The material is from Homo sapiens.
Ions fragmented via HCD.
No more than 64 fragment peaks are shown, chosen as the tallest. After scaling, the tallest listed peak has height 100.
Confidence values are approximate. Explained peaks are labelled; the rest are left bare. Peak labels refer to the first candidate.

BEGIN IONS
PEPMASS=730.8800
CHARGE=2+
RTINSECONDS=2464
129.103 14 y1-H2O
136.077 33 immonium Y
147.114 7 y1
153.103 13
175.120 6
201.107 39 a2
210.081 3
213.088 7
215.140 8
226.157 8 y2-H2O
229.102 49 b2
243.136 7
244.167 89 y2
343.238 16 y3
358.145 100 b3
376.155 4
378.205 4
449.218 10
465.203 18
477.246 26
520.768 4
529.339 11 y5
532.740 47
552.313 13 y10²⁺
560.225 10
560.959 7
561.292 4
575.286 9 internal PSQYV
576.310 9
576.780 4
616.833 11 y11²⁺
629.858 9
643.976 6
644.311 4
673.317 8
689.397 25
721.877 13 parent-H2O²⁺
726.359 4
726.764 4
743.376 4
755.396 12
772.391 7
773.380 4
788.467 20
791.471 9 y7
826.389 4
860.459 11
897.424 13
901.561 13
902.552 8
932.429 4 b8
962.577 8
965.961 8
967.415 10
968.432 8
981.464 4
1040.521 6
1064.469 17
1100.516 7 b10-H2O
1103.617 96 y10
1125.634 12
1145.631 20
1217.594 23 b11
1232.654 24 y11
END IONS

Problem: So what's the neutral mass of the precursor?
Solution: 1459.745 Da, which is the difference m/z − 1.00728 multiplied by 2.

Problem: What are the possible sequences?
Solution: PMEPSQYVSVVPK (0.99)